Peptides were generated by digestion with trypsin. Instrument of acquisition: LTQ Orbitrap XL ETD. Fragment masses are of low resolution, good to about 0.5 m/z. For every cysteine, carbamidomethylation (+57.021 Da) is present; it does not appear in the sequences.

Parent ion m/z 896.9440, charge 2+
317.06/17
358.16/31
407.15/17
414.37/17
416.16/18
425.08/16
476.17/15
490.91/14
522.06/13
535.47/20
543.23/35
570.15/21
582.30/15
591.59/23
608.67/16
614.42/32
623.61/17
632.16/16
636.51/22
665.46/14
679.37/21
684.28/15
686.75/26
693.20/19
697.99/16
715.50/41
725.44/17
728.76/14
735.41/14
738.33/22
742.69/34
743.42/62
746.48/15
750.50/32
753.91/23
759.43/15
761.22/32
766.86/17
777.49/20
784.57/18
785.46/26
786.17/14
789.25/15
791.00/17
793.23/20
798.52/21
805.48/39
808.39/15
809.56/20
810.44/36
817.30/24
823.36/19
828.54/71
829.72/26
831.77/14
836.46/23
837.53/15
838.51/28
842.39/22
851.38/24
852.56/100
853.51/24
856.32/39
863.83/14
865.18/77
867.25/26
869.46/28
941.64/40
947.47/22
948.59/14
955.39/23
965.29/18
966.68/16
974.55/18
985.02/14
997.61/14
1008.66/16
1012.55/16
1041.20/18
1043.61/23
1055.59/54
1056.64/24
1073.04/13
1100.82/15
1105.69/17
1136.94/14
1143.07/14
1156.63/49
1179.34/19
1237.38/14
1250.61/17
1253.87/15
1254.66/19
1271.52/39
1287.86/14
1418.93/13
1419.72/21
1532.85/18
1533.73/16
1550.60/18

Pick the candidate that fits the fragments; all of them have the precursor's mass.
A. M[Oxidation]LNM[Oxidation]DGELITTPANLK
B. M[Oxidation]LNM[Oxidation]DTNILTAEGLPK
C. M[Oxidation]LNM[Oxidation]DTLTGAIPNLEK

B, sequence M[Oxidation]LNM[Oxidation]DTNILTAEGLPK. The number of matched b and y ions is 10 for A, 20 for B and 12 for C.

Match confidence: almost certain, 99%
Interpreted peaks: y4 414.37, y5 543.23, y6 614.42, y7 715.50, y8 828.54, y9 941.64, y10 1055.59, y11 1156.63, y12 1271.52, y12(2+) 636.51, y13 1418.93, y14 1532.85, b4 522.06, b6 738.33, b7 852.56, b8 965.29, b11 1250.61, b3-NH3 358.16, b8-H2O 947.47, b13-NH3 1419.72, y8 isotope 829.72, b7 isotope 853.51, b8-H2O isotope 948.59, y10 isotope 1056.64, y14 isotope 1533.73